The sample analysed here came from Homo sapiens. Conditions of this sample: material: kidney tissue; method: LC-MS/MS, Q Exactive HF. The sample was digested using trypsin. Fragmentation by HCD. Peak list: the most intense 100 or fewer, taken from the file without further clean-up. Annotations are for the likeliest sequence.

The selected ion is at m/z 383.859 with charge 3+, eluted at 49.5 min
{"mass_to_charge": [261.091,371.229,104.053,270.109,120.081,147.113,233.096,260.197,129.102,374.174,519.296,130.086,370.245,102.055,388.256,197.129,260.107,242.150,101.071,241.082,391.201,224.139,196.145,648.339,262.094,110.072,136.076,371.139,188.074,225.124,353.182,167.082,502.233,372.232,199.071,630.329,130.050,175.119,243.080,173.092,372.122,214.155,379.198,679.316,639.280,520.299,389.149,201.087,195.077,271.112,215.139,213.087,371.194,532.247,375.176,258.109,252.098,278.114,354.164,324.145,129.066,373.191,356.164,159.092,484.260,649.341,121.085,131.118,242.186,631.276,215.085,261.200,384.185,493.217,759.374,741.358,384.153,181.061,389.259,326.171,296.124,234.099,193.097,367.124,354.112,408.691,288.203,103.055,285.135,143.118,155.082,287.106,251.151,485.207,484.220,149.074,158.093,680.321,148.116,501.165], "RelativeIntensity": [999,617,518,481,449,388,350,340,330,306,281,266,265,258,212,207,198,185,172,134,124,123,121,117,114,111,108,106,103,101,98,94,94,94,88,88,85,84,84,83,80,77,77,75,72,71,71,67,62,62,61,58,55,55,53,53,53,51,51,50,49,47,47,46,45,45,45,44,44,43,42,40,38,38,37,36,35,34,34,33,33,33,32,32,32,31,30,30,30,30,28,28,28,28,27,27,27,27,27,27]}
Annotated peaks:
Q immonium 101.071
E immonium 102.055
M immonium 104.053
y1-H2O 129.102
y1-NH3 130.086
y1 147.113
y1 13C 148.116
internal-IQ-CO 214.155
a2 233.096
a2 13C 234.099
internal-IQ 242.150
y2-H2O 242.186
b2-H2O 243.080
internal-QE 258.109
internal-MQ 260.107
y2 260.197
b2 261.091
y2 13C 261.200
b2 13C 262.094
internal-EIQ-H2O 353.182
b3-H2O 356.164
y3-H2O 370.245
internal-QEM-H2O 371.139
internal-EIQ 371.194
y3-NH3 371.229
y3-NH3 13C 372.232
internal-MQL 373.191
b3 374.174
b3 13C 375.176
y3 388.256
internal-QEM 389.149
y3 13C 389.259
b4-H2O 484.220
b4-NH3 485.207
b4 502.233
y4 519.296
y4 13C 520.299
y5-H2O 630.329
b5 631.276
y5 648.339
y5 13C 649.341
y6-NH3 759.374
Sequence: MEIQEMQLK
Probability: 50%
Other candidates: MELQEMQLK - 50%
Mass alone cannot separate the I and L versions.
Precursor neutral mass: 1148.555 Da